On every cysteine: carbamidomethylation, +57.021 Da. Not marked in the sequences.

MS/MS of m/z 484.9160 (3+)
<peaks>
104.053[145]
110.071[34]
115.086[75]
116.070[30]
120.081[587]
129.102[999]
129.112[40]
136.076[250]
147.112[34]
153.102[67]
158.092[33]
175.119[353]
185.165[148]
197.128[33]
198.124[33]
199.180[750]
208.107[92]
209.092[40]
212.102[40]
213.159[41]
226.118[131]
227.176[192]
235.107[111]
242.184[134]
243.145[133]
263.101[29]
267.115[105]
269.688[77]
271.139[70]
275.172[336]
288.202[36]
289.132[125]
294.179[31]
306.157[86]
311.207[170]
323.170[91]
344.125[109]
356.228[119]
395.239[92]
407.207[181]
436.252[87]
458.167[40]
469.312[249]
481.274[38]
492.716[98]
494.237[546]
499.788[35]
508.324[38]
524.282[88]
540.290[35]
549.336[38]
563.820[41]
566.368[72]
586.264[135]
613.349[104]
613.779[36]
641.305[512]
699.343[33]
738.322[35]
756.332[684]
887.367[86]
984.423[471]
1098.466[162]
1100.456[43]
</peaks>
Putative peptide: IIKNPMDFSTMR (0.99)
Error: -0.2 ppm
Bonds covered: 10 of 11
Protein match: Bromodomain adjacent to zinc finger domain protein 2A (BAZ2A, Q9UIF9)
Location: 1833-1844
Observed mass: 1451.726 Da
Matched peaks: imm(M) 104.053 | imm(F) 120.081 | imm(R) 129.112 | y1-NH3 158.092 | y1 175.119 | a2 199.180 | NP internal 212.102 | b2 227.176 | FS internal 235.107 | IK internal 242.184 | KN internal 243.145 | DF internal 263.101 | b5-NH3²⁺ 275.172 | y2-NH3 289.132 | y2 306.157 | PMD internal 344.125 | IKN internal 356.228 | y3 407.207 | NPMD internal 458.167 | b4 469.312 | y8²⁺ 492.716 | y4 494.237 | b5-NH3 549.336 | b5 566.368 | y10²⁺ 613.779 | y5 641.305 | y6-H2O 738.322 | y6 756.332 | y7 887.367 | y8 984.423 | y9 1098.466

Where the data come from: Sample organism: Homo sapiens. The sample: material: cultured cells; fraction: HILIC fraction 11. Cleaved with trypsin. Fragmentation was done with HCD.